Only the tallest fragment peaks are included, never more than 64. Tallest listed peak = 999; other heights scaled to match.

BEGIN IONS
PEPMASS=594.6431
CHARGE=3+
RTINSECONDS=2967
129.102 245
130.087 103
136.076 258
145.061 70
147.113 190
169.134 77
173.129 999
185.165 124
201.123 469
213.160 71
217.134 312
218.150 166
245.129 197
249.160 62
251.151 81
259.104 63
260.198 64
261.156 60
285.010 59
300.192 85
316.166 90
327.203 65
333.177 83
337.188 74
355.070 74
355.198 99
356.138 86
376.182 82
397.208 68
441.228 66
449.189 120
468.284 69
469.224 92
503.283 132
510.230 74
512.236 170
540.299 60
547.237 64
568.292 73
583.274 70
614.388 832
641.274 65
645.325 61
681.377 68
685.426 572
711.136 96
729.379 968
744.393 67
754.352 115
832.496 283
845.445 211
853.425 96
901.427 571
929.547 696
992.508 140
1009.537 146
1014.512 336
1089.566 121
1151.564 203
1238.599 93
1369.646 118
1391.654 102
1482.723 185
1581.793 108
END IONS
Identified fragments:
129.102: y1-H2O
130.087: y1-NH3
147.113: y1
173.129: a2
185.165: int(LV-CO)
201.123: b2
213.160: int(LV)
218.150: y2
251.151: int(HL)
300.192: b3
333.177: y3
356.138: int(MSH)
397.208: int(PEK[+42.0106])
469.224: int(LMSH)
503.283: y4
512.236: int(DPEK[+42.0106])
583.274: int(PEK[+42.0106]DA)
729.379: y6
901.427: y8
1014.512: y9
1151.564: y10
1238.599: y11
1369.646: y12
1482.723: y13
1581.793: y14
Proposed sequence: SLVLMSHLGDPEK[+42.0106]DAK (prob. 0.90)
Elemental formula: C77H128N20O26S | Calculated monoisotopic mass: 1780.9029 Da | Error: +2.5 ppm | Share of listed intensity explained: 50% | Cleavages seen: 12 of 15 | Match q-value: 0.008

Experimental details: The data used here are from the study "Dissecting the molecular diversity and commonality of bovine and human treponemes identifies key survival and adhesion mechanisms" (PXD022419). The sample: organism: Treponema phagedenis; material: cell pellet. Digestion of the proteins employed trypsin. The mass spectrometer used for acquisition was Q Exactive.